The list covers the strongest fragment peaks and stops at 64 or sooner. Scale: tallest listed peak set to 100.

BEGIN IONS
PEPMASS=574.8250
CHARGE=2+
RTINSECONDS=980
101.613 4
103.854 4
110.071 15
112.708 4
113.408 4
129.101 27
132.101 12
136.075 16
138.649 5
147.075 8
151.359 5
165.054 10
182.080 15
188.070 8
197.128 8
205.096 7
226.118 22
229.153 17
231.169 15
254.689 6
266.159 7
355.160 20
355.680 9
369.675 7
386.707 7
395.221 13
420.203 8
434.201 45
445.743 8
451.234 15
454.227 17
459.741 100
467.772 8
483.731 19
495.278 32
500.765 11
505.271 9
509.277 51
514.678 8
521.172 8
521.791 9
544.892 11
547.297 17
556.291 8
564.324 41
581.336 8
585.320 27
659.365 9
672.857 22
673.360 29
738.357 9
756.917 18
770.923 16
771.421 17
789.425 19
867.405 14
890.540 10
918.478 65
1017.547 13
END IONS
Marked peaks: y1 +L 132.101; y2 +V 231.169; y5 +PQE 585.320; b2 +KH 266.159; b4 +QG 451.234; b5 +L 564.324; b7 +PQ 789.425; b7 2+ 395.221; b8 +E 918.478; b8 2+ 459.741; b9 +V 1017.547; b9 2+ 509.277; b5-NH3 547.297; b7-H2O 771.421; b7-NH3 2+ 386.707; b9-NH3 2+ 500.765; internal PQ 226.118; internal PQE 355.160; internal PQEV 454.227; H immonium 110.071
Proposed sequence: KHQGLPQEVL
Assignment confidence: confident
Mods: none
Mass error: +0.4 ppm
Explained intensity: 52%
Backbone bonds with an ion: 6 of 9
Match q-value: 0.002
Protein: Alpha-S1-casein (CSN1S1, P02662)
Measured neutral mass: 1147.635 Da
Peptide ends: one end was not made by the enzyme
Residues whose order the peaks leave open: K1-H2, Q3-G4, P6-Q7

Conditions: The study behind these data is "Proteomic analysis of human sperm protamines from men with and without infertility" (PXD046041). Organism of origin: Homo sapiens. Cleavage enzyme: chymotrypsin. Analysis was carried out on Orbitrap Fusion Lumos.